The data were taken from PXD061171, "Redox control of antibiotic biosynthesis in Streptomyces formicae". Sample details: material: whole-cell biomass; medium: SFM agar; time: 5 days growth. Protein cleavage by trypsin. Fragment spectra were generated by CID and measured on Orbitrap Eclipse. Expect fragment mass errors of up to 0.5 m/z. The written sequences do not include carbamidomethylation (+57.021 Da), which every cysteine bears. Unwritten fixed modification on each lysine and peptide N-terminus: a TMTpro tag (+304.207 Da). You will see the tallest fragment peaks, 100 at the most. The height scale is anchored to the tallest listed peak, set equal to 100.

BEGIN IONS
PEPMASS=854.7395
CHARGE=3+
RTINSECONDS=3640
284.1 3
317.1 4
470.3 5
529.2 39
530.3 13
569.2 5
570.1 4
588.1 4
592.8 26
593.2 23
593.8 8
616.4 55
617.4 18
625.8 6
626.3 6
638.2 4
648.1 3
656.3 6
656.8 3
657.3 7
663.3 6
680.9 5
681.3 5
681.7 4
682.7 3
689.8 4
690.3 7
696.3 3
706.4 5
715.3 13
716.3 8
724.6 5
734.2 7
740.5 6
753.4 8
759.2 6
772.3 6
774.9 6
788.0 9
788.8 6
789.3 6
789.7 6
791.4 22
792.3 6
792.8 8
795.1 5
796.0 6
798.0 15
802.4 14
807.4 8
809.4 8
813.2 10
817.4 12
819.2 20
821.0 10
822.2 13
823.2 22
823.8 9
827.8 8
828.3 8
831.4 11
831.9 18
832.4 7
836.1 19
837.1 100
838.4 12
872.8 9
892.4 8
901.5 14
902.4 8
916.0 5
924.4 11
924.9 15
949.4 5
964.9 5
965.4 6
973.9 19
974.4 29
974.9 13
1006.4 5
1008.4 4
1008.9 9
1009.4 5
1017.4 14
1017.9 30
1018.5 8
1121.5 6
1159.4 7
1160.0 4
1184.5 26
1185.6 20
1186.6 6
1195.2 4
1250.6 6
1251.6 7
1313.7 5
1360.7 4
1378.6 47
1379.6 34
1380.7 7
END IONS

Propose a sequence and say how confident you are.
GTAEQTGGDEQPWGEVSPDAAR
Estimated confidence: 99%

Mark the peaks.
529.2 y5
530.3 y5 isotope
592.8 y11++
616.4 y6
617.4 y6 isotope
656.8 y12++
663.3 b4
715.3 y7
716.3 y7 isotope
791.4 b5
792.3 b5 isotope
807.4 y15++
831.4 b13++
836.1 y16++
892.4 b6
901.5 y9
902.4 y9 isotope
924.9 b15++
949.4 b7
974.4 b16++
1017.9 b17++
1121.5 b9
1184.5 y11
1185.6 y11 isotope
1250.6 b10
1360.7 b11-H2O
1378.6 b11
1379.6 b11 isotope

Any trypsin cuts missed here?
Missed cleavages: none.